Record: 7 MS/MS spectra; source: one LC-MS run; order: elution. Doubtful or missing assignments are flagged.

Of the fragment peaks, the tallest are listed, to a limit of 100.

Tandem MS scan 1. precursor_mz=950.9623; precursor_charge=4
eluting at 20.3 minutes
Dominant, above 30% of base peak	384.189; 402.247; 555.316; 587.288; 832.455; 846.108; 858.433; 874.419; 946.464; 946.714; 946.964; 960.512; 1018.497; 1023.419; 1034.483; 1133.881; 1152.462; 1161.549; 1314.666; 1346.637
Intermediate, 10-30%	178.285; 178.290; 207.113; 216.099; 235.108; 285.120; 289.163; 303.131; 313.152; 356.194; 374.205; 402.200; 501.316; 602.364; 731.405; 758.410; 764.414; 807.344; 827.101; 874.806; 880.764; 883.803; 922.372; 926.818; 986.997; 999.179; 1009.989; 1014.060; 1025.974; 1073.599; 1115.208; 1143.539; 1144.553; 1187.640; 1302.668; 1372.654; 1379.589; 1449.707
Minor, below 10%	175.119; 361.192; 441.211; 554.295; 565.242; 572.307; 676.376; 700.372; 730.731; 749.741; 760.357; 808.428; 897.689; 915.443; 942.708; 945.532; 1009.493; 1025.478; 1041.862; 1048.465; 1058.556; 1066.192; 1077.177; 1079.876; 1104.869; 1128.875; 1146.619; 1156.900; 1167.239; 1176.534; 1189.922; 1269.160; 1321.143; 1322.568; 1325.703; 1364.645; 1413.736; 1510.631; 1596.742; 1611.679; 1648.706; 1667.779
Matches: {"AYVGVDPVKEPIPVRPTAHYTMGGIETDQNC[Carbamidomethyl]ETR": "90%"}
PTMs: carbamidomethylation on C31 | Molecular formula: C164H258N46O54S2
Explained peaks: 175.119 -> y1+, 207.113 -> a2+, 235.108 -> b2+, 565.242 -> y4+, 587.288 -> b6-H2O+, 676.376 -> b19+++, 730.731 -> b20+++, 764.414 -> b21+++, 807.344 -> y6+, 827.101 -> b23+++, 846.108 -> b24+++, 883.803 -> b25+++, 922.372 -> y7+, 926.818 -> b26+++, 945.532 -> b18++, 946.464 -> p-H2O++++, 946.714 -> p-NH3++++, 946.964 -> p-NH3++++ isotope, 1014.060 -> b19++, 1023.419 -> y8+, 1058.556 -> b10+, 1066.192 -> y28+++, 1152.462 -> y9+, 1322.568 -> y11+, 1379.589 -> y12+, 1510.631 -> y13+, 1611.679 -> y14+

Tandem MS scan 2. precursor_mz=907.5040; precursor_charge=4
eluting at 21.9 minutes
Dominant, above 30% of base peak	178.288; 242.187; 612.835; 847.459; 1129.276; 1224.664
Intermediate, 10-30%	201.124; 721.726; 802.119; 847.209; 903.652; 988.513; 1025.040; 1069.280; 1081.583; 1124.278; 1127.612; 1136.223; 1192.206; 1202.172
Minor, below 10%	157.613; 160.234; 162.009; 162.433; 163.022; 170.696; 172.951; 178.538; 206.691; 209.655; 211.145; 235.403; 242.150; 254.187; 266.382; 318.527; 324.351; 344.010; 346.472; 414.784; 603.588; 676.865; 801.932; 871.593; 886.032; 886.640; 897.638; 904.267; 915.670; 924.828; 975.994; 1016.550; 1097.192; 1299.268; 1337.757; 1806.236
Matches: {"LKPLELTQTHWVTLHNIHQLPPDQSQIQLAK": "60%"}
Explained peaks: 201.124 -> y2-NH3+, 242.187 -> b2+, 612.835 -> y11++, 801.932 -> y14++, 847.209 -> y29++++, 847.459 -> y29++++ isotope, 1127.612 -> y10+, 1129.276 -> y29+++, 1202.172 -> b20++, 1224.664 -> y11+, 1337.757 -> y12+

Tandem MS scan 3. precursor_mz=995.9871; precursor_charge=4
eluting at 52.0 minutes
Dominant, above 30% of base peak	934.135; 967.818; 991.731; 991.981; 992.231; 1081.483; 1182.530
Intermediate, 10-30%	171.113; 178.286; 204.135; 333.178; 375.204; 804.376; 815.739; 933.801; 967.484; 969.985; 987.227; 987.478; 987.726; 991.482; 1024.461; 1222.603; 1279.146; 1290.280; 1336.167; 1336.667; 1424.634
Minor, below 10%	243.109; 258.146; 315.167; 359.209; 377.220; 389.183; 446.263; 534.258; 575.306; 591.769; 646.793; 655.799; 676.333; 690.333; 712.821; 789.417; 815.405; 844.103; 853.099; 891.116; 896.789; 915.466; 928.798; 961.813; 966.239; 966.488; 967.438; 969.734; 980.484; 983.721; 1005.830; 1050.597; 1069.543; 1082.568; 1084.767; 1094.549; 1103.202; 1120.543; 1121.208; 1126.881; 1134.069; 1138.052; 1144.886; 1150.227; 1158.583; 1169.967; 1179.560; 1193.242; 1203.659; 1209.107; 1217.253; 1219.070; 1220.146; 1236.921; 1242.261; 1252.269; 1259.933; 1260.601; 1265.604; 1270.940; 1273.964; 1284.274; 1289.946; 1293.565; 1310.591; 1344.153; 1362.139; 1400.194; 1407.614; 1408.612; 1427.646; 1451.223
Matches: {"IGSFEAALLAYVDRDHAPLM[Oxidation]QEINQTGGYNDEIEGK": "99%"}
PTMs: oxidation on M20 | Molecular formula: C173H266N46O60S
Explained peaks: 171.113 -> b2+, 204.135 -> y2+, 243.109 -> internal NQ, 258.146 -> b3+, 315.167 -> y3-H2O+, 333.178 -> y3+, 446.263 -> y4+, 534.258 -> b5+, 575.306 -> y5+, 591.769 -> y11++, 646.793 -> y12-H2O++, 655.799 -> y12++, 676.333 -> b7+, 690.333 -> y6+, 712.821 -> y13++, 789.417 -> b8+, 804.376 -> y7+, 815.405 -> b22+++, 815.739 -> b22+++ isotope, 853.099 -> b23+++, 891.116 -> b24+++, 915.466 -> b17++, 933.801 -> b25+++, 934.135 -> b25+++ isotope, 967.438 -> y8+, 967.484 -> b26+++, 967.818 -> b26+++ isotope, 991.482 -> p-H2O++++, 991.731 -> p-NH3++++, 991.981 -> p-NH3++++ isotope, 992.231 -> p-NH3++++ 2nd isotope, 1024.461 -> y9+, 1081.483 -> y10+, 1182.530 -> y11+, 1222.603 -> b22++, 1259.933 -> b34+++, 1270.940 -> y34+++, 1279.146 -> b23++, 1289.946 -> y35+++, 1290.280 -> y35+++ isotope, 1293.565 -> y12-NH3+, 1310.591 -> y12+, 1336.167 -> b24++, 1336.667 -> b24++ isotope, 1400.194 -> b25++, 1407.614 -> y13-NH3+, 1408.612 -> y13-NH3+ isotope, 1424.634 -> y13+

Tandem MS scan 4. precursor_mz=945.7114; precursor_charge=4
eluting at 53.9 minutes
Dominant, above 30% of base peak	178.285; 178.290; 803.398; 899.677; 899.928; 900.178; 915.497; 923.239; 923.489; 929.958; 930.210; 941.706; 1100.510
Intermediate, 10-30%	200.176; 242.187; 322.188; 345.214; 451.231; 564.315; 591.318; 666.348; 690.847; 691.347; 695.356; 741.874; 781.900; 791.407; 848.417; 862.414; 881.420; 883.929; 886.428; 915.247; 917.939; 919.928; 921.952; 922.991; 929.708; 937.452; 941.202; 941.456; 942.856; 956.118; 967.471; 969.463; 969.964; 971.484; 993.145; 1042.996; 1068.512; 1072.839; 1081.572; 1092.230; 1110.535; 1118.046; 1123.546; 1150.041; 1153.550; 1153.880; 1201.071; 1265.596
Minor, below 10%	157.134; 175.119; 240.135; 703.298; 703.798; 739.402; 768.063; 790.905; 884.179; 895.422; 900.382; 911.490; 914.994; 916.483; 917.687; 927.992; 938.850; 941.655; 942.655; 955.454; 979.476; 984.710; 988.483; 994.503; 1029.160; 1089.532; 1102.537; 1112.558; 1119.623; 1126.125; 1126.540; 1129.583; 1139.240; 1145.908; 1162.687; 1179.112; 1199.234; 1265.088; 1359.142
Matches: {"IAHELMADLEKETVDFVDNYDGTEKIPDVM[Oxidation]PTK": "99%"}
PTMs: oxidation on M30 | Molecular formula: C165H259N39O58S2
Explained peaks: 157.134 -> a2+, 322.188 -> b3+, 345.214 -> y3+, 451.231 -> b4+, 564.315 -> b5+, 591.318 -> y5+, 666.348 -> y12++, 690.847 -> b12++, 691.347 -> b12++ isotope, 695.356 -> b6+, 739.402 -> y7-CH4SO+, 781.900 -> b14-H2O++, 790.905 -> b14++, 791.407 -> b14++ isotope, 803.398 -> y7+, 848.417 -> b15++, 862.414 -> y15++, 881.420 -> b8+, 886.428 -> y23+++, 899.677 -> y31++++, 899.928 -> y31++++ isotope, 900.178 -> y31++++ 2nd isotope, 916.483 -> y8+, 919.928 -> y16++, 921.952 -> b16++, 929.708 -> p-CH4SO++++, 929.958 -> p-CH4SO++++ isotope, 930.210 -> p-CH4SO++++ 2nd isotope, 941.202 -> p-H2O++++, 941.456 -> p-NH3++++, 941.706 -> p-NH3++++ isotope, 955.454 -> b25+++, 969.463 -> y17++, 969.964 -> y17++ isotope, 971.484 -> b17++, 993.145 -> b26+++, 994.503 -> b9+, 1029.160 -> y27+++, 1042.996 -> y18++, 1068.512 -> y19-CH4SO++, 1072.839 -> y28+++, 1100.510 -> y19++, 1110.535 -> y29+++, 1118.046 -> y20-CH4SO++, 1123.546 -> b10+, 1150.041 -> y20++, 1153.550 -> y30+++, 1153.880 -> y30+++ isotope, 1199.234 -> y31+++, 1265.088 -> y22++, 1265.596 -> y22++ isotope

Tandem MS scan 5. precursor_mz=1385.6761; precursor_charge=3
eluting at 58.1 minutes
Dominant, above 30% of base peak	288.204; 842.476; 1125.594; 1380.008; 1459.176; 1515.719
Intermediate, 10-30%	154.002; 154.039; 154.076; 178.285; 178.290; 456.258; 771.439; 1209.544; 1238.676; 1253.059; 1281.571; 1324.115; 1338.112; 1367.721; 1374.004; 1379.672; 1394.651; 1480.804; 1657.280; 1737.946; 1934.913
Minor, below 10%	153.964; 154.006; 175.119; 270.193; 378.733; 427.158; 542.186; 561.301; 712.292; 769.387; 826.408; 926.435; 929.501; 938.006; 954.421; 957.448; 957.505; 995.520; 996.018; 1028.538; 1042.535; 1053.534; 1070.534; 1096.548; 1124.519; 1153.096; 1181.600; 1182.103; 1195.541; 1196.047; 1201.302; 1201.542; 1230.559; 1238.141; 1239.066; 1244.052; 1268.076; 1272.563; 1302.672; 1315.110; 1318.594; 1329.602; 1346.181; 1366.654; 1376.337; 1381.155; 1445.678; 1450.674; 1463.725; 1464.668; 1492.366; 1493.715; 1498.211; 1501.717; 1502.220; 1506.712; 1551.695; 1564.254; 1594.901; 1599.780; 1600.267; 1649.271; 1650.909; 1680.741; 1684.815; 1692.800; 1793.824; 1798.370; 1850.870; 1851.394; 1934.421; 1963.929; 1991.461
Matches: {"LRGEPSEGMLC[Carbamidomethyl]SFSELGISDDHSGIIELPADAPIGTDIR": "99%"}
PTMs: carbamidomethylation on C11 | Molecular formula: C177H284N48O63S2
Explained peaks: 175.119 -> y1+, 270.193 -> b2+, 288.204 -> y2+, 456.258 -> b4+, 561.301 -> y5+, 769.387 -> b7+, 771.439 -> y7+, 826.408 -> b8+, 842.476 -> y8+, 929.501 -> y18-NH3++, 938.006 -> y18++, 957.448 -> b9+, 957.505 -> y9+, 995.520 -> y19++, 996.018 -> y19++ isotope, 1028.538 -> y10+, 1042.535 -> a10+, 1070.534 -> b10+, 1096.548 -> y21++, 1125.594 -> y11+, 1153.096 -> y22++, 1181.600 -> y23++, 1182.103 -> y23++ isotope, 1209.544 -> b22++, 1230.559 -> b11+, 1238.141 -> y24++, 1238.676 -> y12+, 1244.052 -> b23-H2O++, 1253.059 -> b23++, 1272.563 -> b24-H2O++, 1281.571 -> b24++, 1302.672 -> y25++, 1329.602 -> b25-NH3++, 1338.112 -> b25++, 1346.181 -> y26++, 1367.721 -> y13+, 1379.672 -> p-H2O+++, 1380.008 -> p-NH3+++, 1394.651 -> b26++, 1450.674 -> b27-NH3++, 1459.176 -> b27++, 1464.668 -> b13+, 1480.804 -> y14+, 1506.712 -> b28-H2O++, 1515.719 -> b28++, 1551.695 -> b14+, 1564.254 -> b29++, 1650.909 -> y16+, 1657.280 -> b31++, 1680.741 -> b15+, 1684.815 -> y32-H2O++, 1692.800 -> b32++, 1737.946 -> y17+, 1793.824 -> b16+, 1934.421 -> b37++, 1934.913 -> y37-NH3++, 1963.929 -> b18+

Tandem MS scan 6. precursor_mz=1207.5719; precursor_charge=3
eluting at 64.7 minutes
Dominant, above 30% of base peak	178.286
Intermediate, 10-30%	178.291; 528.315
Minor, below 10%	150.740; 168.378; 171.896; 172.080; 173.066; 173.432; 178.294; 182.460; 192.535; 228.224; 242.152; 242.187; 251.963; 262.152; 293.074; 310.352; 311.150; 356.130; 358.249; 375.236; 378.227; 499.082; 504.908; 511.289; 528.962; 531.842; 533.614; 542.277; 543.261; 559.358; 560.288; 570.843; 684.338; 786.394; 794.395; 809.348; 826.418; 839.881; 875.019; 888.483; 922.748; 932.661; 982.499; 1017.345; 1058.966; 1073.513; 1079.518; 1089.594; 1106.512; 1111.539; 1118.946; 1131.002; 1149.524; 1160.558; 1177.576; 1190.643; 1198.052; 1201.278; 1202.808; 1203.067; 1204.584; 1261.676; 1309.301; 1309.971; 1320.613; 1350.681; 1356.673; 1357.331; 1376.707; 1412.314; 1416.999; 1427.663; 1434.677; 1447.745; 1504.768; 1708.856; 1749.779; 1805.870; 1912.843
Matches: {"AANVAQEINAEYGESMAYGFGADATSEQSVLALSR": "90%"}
PTMs: none | Molecular formula: C154H238N42O57S
Explained peaks: 262.152 -> y2+, 375.236 -> y3+, 559.358 -> y5+, 684.338 -> b7+, 826.418 -> y16++, 982.499 -> b10+, 1089.594 -> y10+, 1111.539 -> b11+, 1190.643 -> y11+, 1261.676 -> y12+, 1376.707 -> y13+, 1447.745 -> y14+, 1504.768 -> y15+, 1708.856 -> y17+, 1749.779 -> b17+, 1912.843 -> b18+

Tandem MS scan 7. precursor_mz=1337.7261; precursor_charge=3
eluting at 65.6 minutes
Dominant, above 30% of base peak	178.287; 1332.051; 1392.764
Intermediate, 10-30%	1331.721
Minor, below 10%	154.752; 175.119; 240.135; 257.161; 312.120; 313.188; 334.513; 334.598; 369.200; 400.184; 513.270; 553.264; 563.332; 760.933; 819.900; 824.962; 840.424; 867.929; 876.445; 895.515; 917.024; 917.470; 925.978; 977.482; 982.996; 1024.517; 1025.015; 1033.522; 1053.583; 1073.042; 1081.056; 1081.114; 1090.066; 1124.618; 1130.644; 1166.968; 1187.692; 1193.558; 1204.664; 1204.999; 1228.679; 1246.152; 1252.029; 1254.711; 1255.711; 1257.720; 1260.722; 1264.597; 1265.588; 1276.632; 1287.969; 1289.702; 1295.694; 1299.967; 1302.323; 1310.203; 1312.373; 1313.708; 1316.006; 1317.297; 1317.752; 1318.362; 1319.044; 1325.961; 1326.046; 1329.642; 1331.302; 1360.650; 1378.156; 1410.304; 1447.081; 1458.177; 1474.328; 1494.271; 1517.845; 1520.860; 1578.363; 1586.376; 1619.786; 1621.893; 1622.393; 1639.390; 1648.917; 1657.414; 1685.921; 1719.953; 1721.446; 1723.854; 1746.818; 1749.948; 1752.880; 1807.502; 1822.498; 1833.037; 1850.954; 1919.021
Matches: {"QEAALGAGAAHSEALNFIVNTILAQKPELSAQLTAIGHR": "99%"}
PTMs: none | Molecular formula: C176H288N52O55
Explained peaks: 175.119 -> y1+, 257.161 -> internal QK, 312.120 -> b3-NH3+, 313.188 -> internal LAQ, 369.200 -> y3+, 400.184 -> b4+, 513.270 -> b5+, 553.264 -> b6-NH3+, 760.933 -> y14++, 819.900 -> b17++, 824.962 -> y15++, 840.424 -> b10+, 867.929 -> b18-NH3++, 876.445 -> b18++, 895.515 -> y8+, 917.024 -> y17++, 917.470 -> b19-NH3++, 925.978 -> b19++, 977.482 -> b11+, 982.996 -> b20++, 1024.517 -> b21-H2O++, 1025.015 -> b21-NH3++, 1033.522 -> b21++, 1053.583 -> y10+, 1081.056 -> b22-H2O++, 1081.114 -> y20++, 1090.066 -> b22++, 1130.644 -> y21++, 1193.558 -> b13+, 1246.152 -> b25++, 1252.029 -> y37+++, 1260.722 -> y23++, 1264.597 -> b14+, 1310.203 -> b26++, 1317.752 -> y24++, 1331.721 -> p-H2O+++, 1332.051 -> p-NH3+++, 1360.650 -> b15-NH3+, 1392.764 -> y13+, 1474.328 -> y27++, 1517.845 -> y28++, 1520.860 -> y14+, 1586.376 -> y29++, 1621.893 -> y30++, 1622.393 -> y30++ isotope, 1648.917 -> y15+, 1657.414 -> y31++, 1685.921 -> y32++, 1719.953 -> y16+, 1721.446 -> y33++, 1749.948 -> y34++, 1833.037 -> y17+, 1850.954 -> b19+, 1919.021 -> b38++

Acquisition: Species of origin: Escherichia coli. Proteins were subjected to digestion with trypsin. The mass spectrometer used was Orbitrap Fusion Lumos, with HCD as the fragmentation method.